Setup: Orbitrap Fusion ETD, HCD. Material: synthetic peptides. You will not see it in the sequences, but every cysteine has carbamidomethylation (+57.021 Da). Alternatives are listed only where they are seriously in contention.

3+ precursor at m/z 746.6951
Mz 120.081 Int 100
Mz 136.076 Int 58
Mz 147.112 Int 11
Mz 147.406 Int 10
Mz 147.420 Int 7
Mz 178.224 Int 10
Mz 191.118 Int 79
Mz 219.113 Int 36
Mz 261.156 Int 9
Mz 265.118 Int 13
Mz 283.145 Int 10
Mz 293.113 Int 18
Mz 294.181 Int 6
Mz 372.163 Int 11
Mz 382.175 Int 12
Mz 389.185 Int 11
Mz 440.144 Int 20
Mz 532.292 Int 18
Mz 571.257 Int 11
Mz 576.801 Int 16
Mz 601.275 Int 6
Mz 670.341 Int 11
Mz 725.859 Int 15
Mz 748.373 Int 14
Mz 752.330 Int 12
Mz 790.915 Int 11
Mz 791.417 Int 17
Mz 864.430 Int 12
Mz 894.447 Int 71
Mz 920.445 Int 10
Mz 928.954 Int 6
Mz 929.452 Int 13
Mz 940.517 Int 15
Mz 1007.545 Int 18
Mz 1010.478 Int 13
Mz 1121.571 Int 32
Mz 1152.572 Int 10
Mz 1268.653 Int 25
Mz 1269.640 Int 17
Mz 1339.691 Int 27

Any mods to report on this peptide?
No, nothing to report.

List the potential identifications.
FYEMSLQAFNIFSQHTFK
Confidence: very high, 99%

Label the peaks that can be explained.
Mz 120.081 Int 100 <Imm-F>
Mz 136.076 Int 58 <Imm-Y>
Mz 147.112 Int 11 <y1>
Mz 147.406 Int 10 <?>
Mz 147.420 Int 7 <?>
Mz 178.224 Int 10 <?>
Mz 191.118 Int 79 <internal AF-CO>
Mz 219.113 Int 36 <internal AF>
Mz 261.156 Int 9 <internal IF>
Mz 265.118 Int 13 <internal YE-CO>
Mz 283.145 Int 10 <a2>
Mz 293.113 Int 18 <internal YE>
Mz 294.181 Int 6 <y2>
Mz 372.163 Int 11 <?>
Mz 382.175 Int 12 <?>
Mz 389.185 Int 11 <?>
Mz 440.144 Int 20 <?>
Mz 532.292 Int 18 <y4>
Mz 571.257 Int 11 <?>
Mz 576.801 Int 16 <?>
Mz 601.275 Int 6 <?>
Mz 670.341 Int 11 <y11++>
Mz 725.859 Int 15 <y12-NH3++>
Mz 748.373 Int 14 <?>
Mz 752.330 Int 12 <?>
Mz 790.915 Int 11 <y13++>
Mz 791.417 Int 17 <y13++ iso1>
Mz 864.430 Int 12 <?>
Mz 894.447 Int 71 <y7>
Mz 920.445 Int 10 <?>
Mz 928.954 Int 6 <?>
Mz 929.452 Int 13 <?>
Mz 940.517 Int 15 <?>
Mz 1007.545 Int 18 <y8>
Mz 1010.478 Int 13 <?>
Mz 1121.571 Int 32 <y9>
Mz 1152.572 Int 10 <?>
Mz 1268.653 Int 25 <y10>
Mz 1269.640 Int 17 <y10 iso1>
Mz 1339.691 Int 27 <y11>

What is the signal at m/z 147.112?
Identity of m/z 147.112: y1 - the last residue (K), charge 1+.

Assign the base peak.
m/z 120.081, ion Imm-F, the immonium ion of phenylalanine.

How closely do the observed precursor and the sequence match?
Calculated m/z: 746.6945; error: +0.9 ppm.

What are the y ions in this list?
y1, y2, y4, y7, y8, y9, y10, y11 and y13.